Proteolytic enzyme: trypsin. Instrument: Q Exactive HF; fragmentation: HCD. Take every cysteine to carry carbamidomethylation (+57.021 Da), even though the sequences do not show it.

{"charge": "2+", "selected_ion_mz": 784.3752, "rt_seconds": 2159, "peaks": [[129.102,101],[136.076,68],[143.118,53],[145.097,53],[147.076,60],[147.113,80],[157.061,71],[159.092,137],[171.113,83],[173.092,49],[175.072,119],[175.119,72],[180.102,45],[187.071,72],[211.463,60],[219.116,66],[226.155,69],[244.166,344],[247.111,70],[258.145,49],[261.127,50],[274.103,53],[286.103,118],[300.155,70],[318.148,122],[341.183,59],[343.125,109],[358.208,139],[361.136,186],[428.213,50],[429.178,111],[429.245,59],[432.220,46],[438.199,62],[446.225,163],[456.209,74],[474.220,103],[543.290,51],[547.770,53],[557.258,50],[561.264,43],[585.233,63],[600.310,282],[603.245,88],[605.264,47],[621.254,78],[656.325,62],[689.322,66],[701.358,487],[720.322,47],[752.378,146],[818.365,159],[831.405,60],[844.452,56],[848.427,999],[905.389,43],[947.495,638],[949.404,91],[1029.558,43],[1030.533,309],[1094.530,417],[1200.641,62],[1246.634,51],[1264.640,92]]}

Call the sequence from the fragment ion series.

The precursor at m/z 784.3752 with charge 2+ has a neutral mass of 1566.736 Da.

Series: y; read from: C-terminus; start: water plus a proton (19.018):
y1 147.113: +128.095 = K
y2 244.166: +97.053 = P
y3 358.208: +114.042 = N
y4 429.245: +71.037 = A
y5 543.290: +114.045 = N
y6 600.310: +57.020 = G
y7 701.358: +101.048 = T
y8 848.427: +147.069 = F
y9 947.495: +99.068 = V
y10 1094.530: +147.035 = M(+15.99)
y12 1264.640: +170.110 = possibly A + V, or G + L/I (order not shown)
Delta mass, final y ion to intact peptide (MH+): 303.10 = residues not identified by this step

b series from the N-terminal end, starting value H+ (1.007):
b2 175.072: +174.065 = tentatively S + S
b? 361.136: +186.064 = possibly W, or A + D, or E + G (order not shown)
b? 474.220: +113.084 = L/I
b? 621.254: +147.034 = M(+15.99)
b? 720.322: +99.068 = V

Given the precursor mass, the b ion at 175.072 and the y ion at 1264.640 break bonds that are 129.04 apart: E
Given the precursor mass, the b ion at 361.136 and the y ion at 1264.640 break bonds that are 57.03 apart: G

Combined: [174.065]EGLM(ox)VFTGNANPK. These steps give only the mass of each gap. L = Leu or Ile.

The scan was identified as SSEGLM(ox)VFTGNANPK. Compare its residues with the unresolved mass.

SS weighs 174.064, for the gap of 174.065.
Its calculated mass is 1566.735 Da, and the precursor gives 1566.736.

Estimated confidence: 0.99
Explained peaks: 129.102 [y1-H2O]; 143.118 [int(GL-CO)]; 147.076 [a2]; 147.113 [y1]; 157.061 [b2-H2O]; 171.113 [int(GL)]; 175.072 [b2]; 187.071 [int(EG)]; 219.116 [int(M(ox)V-CO)]; 226.155 [y2-H2O]; 244.166 [y2]; 247.111 [int(M(ox)V)]; 261.127 [int(LM(ox))]; 274.103 [int(SEG)]; 286.103 [b3-H2O]; 300.155 [int(EGL)]; 318.148 [int(GLM(ox))]; 341.183 [y3-NH3]; 343.125 [b4-H2O]; 358.208 [y3]; 361.136 [b4]; 429.245 [y4]; 446.225 [a5]; 456.209 [b5-H2O]; 474.220 [b5]; 543.290 [y5]; 547.770 [y10++]; 557.258 [b6-CH4SO]; 600.310 [y6]; 603.245 [b6-H2O]; 621.254 [b6]; 656.325 [b7-CH4SO]; 701.358 [y7]; 720.322 [b7]; 752.378 [prec-CH4SO++]; 831.405 [y8-NH3]; 848.427 [y8]; 947.495 [y9]; 1030.533 [y10-CH4SO]; 1094.530 [y10]; 1200.641 [y12-CH4SO]; 1246.634 [y12-H2O]; 1264.640 [y12]